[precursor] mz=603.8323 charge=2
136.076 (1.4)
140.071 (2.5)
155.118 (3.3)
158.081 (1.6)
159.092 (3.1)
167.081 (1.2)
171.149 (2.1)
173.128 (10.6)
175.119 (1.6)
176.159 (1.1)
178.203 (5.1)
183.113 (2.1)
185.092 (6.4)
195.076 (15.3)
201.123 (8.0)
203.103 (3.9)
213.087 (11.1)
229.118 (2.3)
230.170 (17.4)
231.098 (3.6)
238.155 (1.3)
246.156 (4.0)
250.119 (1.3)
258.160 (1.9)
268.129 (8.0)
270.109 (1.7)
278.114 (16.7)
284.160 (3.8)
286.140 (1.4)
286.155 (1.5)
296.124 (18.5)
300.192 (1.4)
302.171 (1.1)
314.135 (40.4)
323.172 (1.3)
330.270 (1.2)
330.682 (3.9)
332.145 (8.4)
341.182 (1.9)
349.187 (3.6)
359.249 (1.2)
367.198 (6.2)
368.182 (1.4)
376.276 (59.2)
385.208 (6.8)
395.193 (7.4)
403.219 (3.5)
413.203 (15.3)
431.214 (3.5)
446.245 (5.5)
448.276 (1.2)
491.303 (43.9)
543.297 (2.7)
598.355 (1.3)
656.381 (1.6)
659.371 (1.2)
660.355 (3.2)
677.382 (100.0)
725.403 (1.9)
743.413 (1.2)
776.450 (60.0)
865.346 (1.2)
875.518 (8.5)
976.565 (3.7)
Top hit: ETTVVWDK[TMT6plex] [99%]
PTMs: a TMT 6/10/11-plex tag on K8
Calculated monoisotopic mass: 1205.6495 Da
Precursor mass error: +0.5 ppm
Intensity explained: 74%
Backbone bonds with an ion: 6 of 7
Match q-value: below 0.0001
Measured neutral mass: 1205.650 Da
Residues whose order the peaks leave open: E1-T2
Peak assignments: 159.092: Imm-W; 173.128: TV-28 internal; 183.113: TV-18 internal; 201.123: TV internal; 203.103: a2; 213.087: b2-18; 230.170: whole tag; 231.098: b2; 258.160: VW-28 internal; 284.160: TTV-18 internal; 286.155: VW internal; 300.192: TVV internal; 302.171: TTV internal; 314.135: b3-18; 332.145: b3; 359.249: y1-17; 376.276: y1; 403.219: a4; 413.203: b4-18; 431.214: b4; 491.303: y2; 659.371: y3-18; 660.355: y3-17; 677.382: y3; 776.450: y4; 875.518: y5; 976.565: y6

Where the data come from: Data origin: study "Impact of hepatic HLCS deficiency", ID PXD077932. The sample was taken from Mus musculus. Sample conditions: run type: fraction series; material: liver; genotype: Hlcs floxed; time: 24 h fasted; tmt mix: eGFP-injected control and iCre-injected Hlcs liver knockout; fraction: 22. Digestion enzyme: trypsin. Note that the data were acquired on Orbitrap Fusion Lumos with HCD fragmentation.